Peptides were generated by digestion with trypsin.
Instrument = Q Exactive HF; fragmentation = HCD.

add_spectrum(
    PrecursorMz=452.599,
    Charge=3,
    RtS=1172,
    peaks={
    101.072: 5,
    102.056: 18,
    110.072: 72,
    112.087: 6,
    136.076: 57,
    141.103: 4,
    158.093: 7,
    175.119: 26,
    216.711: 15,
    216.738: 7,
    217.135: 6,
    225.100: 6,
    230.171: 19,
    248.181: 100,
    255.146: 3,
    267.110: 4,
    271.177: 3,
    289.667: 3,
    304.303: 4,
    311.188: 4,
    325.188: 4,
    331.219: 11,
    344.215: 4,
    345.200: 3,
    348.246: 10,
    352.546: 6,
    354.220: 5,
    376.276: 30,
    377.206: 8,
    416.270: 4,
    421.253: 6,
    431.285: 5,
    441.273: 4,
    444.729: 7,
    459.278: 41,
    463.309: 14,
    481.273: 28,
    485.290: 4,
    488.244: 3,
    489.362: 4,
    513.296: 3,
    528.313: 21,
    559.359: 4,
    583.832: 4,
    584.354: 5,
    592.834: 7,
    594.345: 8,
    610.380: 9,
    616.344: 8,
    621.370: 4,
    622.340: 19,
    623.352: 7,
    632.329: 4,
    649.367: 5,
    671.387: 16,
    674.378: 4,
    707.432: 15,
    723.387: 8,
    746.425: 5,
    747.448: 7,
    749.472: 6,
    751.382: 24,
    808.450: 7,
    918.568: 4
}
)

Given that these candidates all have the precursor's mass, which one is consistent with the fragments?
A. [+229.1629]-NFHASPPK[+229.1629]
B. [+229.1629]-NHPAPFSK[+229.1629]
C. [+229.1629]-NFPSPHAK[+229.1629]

B ([+229.1629]-NHPAPFSK[+229.1629]).

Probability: 99%
Annotation:
110.072 → Imm-H
230.171 → whole tag
289.667 → b3²⁺
325.188 → b4²⁺
344.215 → b1
354.220 → y4²⁺
376.276 → y1
463.309 → y2
481.273 → b2
610.380 → y3
621.370 → a4
649.367 → b4
707.432 → y4
746.425 → b5